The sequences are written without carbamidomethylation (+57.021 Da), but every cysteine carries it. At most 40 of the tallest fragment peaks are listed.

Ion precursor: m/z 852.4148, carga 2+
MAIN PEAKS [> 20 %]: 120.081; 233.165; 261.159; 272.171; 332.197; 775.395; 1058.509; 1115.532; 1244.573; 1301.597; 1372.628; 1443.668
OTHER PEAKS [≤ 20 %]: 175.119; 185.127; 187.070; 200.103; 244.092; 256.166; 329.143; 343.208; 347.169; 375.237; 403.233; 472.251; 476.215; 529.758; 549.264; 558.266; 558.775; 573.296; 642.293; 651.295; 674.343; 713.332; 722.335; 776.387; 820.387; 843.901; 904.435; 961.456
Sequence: FIAAGEGPGETTTEAPR, 0.99
Modified residues: none | Molecular formula: C73H114N20O27 | Calculated monoisotopic mass: 1702.8162 Da | Mass error: -0.7 ppm | Matched intensity: 96% | Taxon: Frankia alni | Precursor neutral mass: 1702.815 Da | Order taken from the database: F1-I2
Interpreted peaks: 1115.532 = y11; 1058.509 = y10; 1301.597 = y13; 233.165 = a2; 261.159 = b2; 332.197 = b3; 775.395 = y7; 1443.668 = y15; 1372.628 = y14; 120.081 = imm F; 1244.573 = y12; 272.171 = y2; 529.758 = y10^2+; 343.208 = y3; 558.266 = y11^2+; 904.435 = y8; 256.166 = int(IAA); 674.343 = y6; 573.296 = y5; 185.127 = int(IA); 244.092 = int(GEG); 713.332 = y15-H2O^2+; 187.070 = int(GE); 200.103 = int(AAG); 961.456 = y9; 722.335 = y15^2+; 642.293 = y13-H2O^2+; 375.237 = a4; 843.901 = precursor-NH3^2+; 175.119 = y1; 549.264 = y11-H2O^2+; 651.295 = y13^2+; 329.143 = int(AAGE); 472.251 = y4; 403.233 = b4

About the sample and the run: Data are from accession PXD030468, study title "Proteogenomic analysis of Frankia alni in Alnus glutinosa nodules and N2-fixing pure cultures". Sample from Frankia alni. Proteogenomic comparison of the nitrogen-fixing actinobacterium Frankia alni in symbiosis (Alnus glutinosa root nodules, 21 days after inoculation) with nitrogen-replete pure cultures grown on propionate and ammonium. Proteins were quantified by spectral counting to find those more or less abundant in nodules. The sample: strain: ACN14a. The peptides come from proteins digested with trypsin. Source instrument: Q Exactive HF.